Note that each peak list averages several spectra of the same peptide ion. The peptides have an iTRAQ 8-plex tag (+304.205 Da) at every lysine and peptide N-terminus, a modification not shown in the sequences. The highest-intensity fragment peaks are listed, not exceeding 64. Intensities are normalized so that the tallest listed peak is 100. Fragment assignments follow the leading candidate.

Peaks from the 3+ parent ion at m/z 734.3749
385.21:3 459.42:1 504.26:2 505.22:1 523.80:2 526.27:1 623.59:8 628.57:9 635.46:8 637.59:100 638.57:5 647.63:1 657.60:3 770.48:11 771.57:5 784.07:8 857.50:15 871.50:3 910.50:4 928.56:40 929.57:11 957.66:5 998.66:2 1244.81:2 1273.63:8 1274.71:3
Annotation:
385.21: y3 +IPR
635.46: y5 +YS
1273.63: y11
637.59: y11^2
928.56: b5
784.07: b11^2
628.57: y11-H2O^2
910.50: b5-H2O
929.57: b5 M+1
1274.71: y11 M+1
Assignment: EMYVTPPDTDIYSIPR
Conf.: weak, 60%
Other possibilities: another sequence or form - weak, 40%

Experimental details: The sample originates from Arabidopsis thaliana. Frag. method: CID. Fragment m/z values are accurate only to about 0.5.